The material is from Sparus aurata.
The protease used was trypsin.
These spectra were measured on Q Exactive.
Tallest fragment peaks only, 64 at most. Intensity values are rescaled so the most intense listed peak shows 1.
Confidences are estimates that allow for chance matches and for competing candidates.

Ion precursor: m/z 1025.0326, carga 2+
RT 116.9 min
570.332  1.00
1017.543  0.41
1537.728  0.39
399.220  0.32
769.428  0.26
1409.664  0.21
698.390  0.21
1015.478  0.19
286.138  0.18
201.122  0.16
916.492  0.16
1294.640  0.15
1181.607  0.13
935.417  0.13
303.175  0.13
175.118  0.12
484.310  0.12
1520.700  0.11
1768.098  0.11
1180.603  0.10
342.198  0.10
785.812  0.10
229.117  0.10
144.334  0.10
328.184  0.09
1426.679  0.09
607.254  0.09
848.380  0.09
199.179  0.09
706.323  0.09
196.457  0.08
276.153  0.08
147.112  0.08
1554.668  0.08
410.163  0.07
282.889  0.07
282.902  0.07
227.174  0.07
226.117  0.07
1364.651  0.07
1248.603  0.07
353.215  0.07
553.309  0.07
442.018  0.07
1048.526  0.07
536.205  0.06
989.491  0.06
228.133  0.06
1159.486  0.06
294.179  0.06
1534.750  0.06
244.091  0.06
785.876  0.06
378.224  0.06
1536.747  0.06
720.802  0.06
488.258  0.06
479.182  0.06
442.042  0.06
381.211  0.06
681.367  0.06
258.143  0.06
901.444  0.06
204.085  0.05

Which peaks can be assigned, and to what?
y1: 175.118
a2: 199.179
internal-LD-CO: 201.122
internal-QP: 226.117
b2: 227.174
internal-LD: 229.117
internal-QD: 244.091
internal-LDG: 286.138
y2: 303.175
b3: 342.198
b4-H2O: 381.211
b4: 399.220
y5-NH3: 553.309
y5: 570.332
y6-NH3: 681.367
y6: 698.390
y7: 769.428
y8: 916.492
y9: 1017.543
y10: 1180.603
y10 M+1: 1181.607
y11: 1294.640
y12: 1409.664
y13-NH3: 1520.700
y13: 1537.728

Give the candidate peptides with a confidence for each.
LLDGIQDNYTFAQPGIQR (90%)

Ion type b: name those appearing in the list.
b2, b3 and b4.

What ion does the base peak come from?
What appears at m/z 570.332 is y5, namely the last 5 residues (PGIQR), charge 1+.